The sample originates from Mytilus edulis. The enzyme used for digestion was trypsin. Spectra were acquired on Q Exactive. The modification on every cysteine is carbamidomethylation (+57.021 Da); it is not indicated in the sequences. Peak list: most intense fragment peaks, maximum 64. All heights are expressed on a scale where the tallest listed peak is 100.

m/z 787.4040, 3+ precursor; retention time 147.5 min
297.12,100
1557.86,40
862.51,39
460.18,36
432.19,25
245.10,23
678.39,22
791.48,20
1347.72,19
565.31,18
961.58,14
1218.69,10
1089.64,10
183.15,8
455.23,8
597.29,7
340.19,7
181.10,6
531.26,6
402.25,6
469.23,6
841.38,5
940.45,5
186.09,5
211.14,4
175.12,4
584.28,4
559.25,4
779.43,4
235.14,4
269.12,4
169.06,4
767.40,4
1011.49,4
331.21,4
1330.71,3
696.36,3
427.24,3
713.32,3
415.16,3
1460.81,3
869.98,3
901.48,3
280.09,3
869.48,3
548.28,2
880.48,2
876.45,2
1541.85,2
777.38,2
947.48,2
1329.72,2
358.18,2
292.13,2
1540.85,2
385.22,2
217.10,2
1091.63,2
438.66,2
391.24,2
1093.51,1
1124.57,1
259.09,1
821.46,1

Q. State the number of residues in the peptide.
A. It has 21 residues.

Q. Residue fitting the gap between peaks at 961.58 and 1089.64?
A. The peaks are 128.06 apart, matching glutamine (Q) with residue mass 128.06.

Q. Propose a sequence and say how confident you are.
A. (-17.03)-QGQYVPM(+15.99)PIEEQVAIIYAGVR 0.99

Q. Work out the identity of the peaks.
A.
ion	m/z
y1	175.12
y3	331.21
y4	402.25
y5	565.31
y6	678.39
y7	791.48
y8	862.51
y9	961.58
y10	1089.64
y11	1218.69
y12	1347.72
y13	1460.81
y14	1557.86
y14++	779.43
y16++	901.48
b2	169.06
b3	297.12
b4	460.18
b5	559.25
y4-NH3	385.22
y5-NH3	548.28
y12-H2O	1329.72
y12-NH3	1330.71
y14-NH3	1540.85
y16-CH4SO++	869.48
b3-NH3	280.09
a3	269.12
a4	432.19
a5	531.26
int PI-CO	183.15
int GQ	186.09
int PI	211.14
int PM(+15.99)-CO	217.10
int PM(+15.99)	245.10
int EE	259.09
int QY	292.13
int PIE	340.19
int M(+15.99)PI	358.18
int PM(+15.99)PI	455.23
int PIEE	469.23
int PM(+15.99)PIE	584.28
int PIEEQ	597.29
int PIEEQV	696.36
int PM(+15.99)PIEE	713.32
y16-CH4SO++ iso1	869.98
y14-NH3 iso1	1541.85

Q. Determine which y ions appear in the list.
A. y1, y3, y4, y5, y6, y7, y8, y9, y10, y11, y12, y13, y14 and y16.

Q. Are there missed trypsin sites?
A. Missed cleavages: none.

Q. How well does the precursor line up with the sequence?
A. +0.8 ppm, based on a calculated m/z of 787.4033.